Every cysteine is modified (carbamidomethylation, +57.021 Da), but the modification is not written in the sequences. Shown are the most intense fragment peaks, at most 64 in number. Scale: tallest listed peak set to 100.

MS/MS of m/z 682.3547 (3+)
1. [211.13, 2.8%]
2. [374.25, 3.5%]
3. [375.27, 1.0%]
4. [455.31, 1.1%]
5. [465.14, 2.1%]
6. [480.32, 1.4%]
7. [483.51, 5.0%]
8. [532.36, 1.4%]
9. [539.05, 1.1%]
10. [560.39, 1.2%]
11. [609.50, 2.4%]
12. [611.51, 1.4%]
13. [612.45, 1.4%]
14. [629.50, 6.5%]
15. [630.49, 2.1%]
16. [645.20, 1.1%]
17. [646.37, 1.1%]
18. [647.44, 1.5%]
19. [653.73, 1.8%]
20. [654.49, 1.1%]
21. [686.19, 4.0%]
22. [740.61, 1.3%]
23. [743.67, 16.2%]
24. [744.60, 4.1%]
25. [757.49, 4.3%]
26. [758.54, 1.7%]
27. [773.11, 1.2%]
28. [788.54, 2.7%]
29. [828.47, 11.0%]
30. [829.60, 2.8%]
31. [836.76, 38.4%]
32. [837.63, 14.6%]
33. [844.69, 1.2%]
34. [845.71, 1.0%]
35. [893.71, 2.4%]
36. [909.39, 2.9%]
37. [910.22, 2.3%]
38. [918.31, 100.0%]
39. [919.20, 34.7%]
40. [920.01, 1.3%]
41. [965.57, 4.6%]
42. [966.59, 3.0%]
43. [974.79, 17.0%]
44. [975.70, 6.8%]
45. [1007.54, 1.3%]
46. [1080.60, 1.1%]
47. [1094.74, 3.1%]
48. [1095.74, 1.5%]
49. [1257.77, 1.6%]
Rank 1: PLYWDLYEHAQQQLLK 99%
Mods: none | Formula: C97H141N23O26 | Calculated mass: 2044.0418 Da | Error: +0.2 ppm | Share of listed intensity explained: 68% | Precursor neutral mass: 2044.042 Da
Fragment annotation:
y6: 757.49
y7: 828.47
y8: 965.57
y9: 1094.74
y11 2+: 686.19
y12 2+: 743.67
y14 2+: 918.31
y15 2+: 974.79
b2: 211.13
b3: 374.25
b6: 788.54
b9 2+: 609.50
b14 2+: 893.71
y13 2+ or b13 2+: 836.76
b3 13C: 375.27
y6 13C: 758.54
y7 13C: 829.60
y8 13C: 966.59
y9 13C: 1095.74

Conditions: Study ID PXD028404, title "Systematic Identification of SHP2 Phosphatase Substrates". The material is from Homo sapiens. Sample conditions: strain: HEK293 SHP2 knockout; material: cells; genotype: SHP2 C459S/D425A substrate-trapping mutant; treatment: EGF. The peptides result from digestion with trypsin. The fragmentation method was CID, and the measurements were made on LTQ Orbitrap Velos. Fragments were measured at unit resolution, so match them within 0.5 m/z.